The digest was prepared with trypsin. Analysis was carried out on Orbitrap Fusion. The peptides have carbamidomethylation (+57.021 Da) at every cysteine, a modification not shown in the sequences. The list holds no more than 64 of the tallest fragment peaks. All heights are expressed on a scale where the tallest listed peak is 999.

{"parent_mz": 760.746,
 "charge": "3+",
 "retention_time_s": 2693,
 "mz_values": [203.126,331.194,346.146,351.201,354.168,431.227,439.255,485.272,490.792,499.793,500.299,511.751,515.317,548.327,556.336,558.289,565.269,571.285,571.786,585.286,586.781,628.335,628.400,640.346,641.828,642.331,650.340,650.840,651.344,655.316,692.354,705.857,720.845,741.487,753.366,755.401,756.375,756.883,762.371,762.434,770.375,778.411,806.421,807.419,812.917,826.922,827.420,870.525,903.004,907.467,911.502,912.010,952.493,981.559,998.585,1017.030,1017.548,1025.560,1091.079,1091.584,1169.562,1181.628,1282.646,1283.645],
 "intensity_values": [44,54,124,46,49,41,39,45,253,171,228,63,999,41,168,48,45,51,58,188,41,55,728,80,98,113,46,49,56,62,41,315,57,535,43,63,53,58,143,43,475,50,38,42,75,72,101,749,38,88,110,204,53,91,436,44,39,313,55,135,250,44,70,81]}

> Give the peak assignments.
515.317 y5 | 628.400 y6 | 741.487 y7 | 870.525 y8 | 998.585 y9 | 499.793 y9++ | 556.336 y10++ | 911.502 y16++ | 1025.560 y18++ | 1091.079 y19++ | 346.146 b3 | 806.421 b7 | 907.467 b8 | 511.751 b9++ | 1169.562 b10 | 585.286 b10++ | 1282.646 b11 | 641.828 b11++ | 705.857 b12++ | 770.375 b13++ | 826.922 b14++ | 1017.030 b18++ | 981.559 y9-NH3 | 490.792 y9-H2O++ | 903.004 y16-NH3++ | 642.331 b11++ isotope | 827.420 b14++ isotope | 912.010 y16++ isotope | 1091.584 y19++ isotope | 1283.645 b11 isotope

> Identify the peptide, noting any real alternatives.
VMDIPHITN(+0.98)FIQELLPAVTK
Match confidence: almost certain